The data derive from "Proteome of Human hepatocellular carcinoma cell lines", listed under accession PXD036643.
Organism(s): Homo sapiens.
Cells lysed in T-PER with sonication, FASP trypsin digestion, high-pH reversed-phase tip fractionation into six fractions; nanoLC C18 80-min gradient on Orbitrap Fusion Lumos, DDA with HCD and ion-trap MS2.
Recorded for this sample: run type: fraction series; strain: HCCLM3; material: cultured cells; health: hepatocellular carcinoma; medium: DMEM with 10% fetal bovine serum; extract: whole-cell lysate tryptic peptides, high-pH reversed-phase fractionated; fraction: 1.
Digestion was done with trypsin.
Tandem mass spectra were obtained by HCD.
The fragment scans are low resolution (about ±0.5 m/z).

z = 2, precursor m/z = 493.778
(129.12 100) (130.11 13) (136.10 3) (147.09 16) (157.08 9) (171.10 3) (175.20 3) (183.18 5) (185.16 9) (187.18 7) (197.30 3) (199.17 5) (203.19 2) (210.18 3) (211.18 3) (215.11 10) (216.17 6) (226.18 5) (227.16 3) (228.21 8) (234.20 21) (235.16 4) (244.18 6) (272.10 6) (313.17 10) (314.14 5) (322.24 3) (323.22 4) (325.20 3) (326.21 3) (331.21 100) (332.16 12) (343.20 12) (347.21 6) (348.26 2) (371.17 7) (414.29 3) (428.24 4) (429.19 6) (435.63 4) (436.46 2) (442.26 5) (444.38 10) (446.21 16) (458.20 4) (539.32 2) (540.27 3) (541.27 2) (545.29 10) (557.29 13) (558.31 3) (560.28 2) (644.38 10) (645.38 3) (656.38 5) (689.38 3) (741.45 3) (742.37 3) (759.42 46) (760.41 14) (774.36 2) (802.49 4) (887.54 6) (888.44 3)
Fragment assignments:
y1	147.09
y2	234.20
y3	331.21
y4	446.21
y5	545.29
y6	644.38
y7	759.42
y8	887.54
y8^2	444.38
b2	228.21
b3	343.20
b4	442.26
b6	656.38
y1-H2O	129.12
y3-H2O	313.17
y4-H2O	428.24
y4-NH3	429.19
y7-H2O	741.45
b2-H2O	210.18
b3-H2O	325.20
b3-NH3	326.21
a4	414.29
y6 iso1	645.38
y7 iso1	760.41
y8 iso1	888.44
Call: VKDVVDPSK (confidence 0.99)
Modifications: none | Theoretical neutral mass: 985.5444 Da | Explained intensity: 68% | Bond coverage: 8 of 8 | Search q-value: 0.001 | From protein: Filamin-B (FLNB, O75369) | Neutral mass: 985.541 Da | Cleavage: one end was not made by the enzyme